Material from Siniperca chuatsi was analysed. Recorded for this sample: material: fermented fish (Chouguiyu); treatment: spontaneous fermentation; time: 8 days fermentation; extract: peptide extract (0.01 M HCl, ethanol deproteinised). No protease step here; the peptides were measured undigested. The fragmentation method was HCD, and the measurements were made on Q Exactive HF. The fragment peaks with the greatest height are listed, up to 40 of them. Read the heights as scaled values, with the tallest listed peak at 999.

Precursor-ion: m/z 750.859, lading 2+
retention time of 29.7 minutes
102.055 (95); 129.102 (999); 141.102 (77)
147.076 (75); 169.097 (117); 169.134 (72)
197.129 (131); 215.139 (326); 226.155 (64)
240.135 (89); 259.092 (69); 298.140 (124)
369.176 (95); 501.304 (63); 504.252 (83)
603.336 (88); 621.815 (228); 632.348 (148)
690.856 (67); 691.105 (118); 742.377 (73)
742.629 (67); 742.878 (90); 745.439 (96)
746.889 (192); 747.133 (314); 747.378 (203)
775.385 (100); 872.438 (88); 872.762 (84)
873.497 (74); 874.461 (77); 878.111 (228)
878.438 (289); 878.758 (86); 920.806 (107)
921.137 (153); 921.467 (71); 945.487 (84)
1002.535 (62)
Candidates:
  EEPAEAVGDWRKN [0.90]
PTMs: none
Chemical formula: C64H97N19O23
Theoretical neutral mass: 1499.7005 Da
Cleavages seen: 5 of 12
Protein match: Troponin I (B9VJM2)
Protein positions: 145-157
Order taken from the database: P3-E5, G8-D9, W10-N13
Peak annotations:
- 102.06: a1
- 259.09: b2
- 603.34: y4
- 621.82: y11^2
- 775.39: y6
- 874.46: y7
- 945.49: y8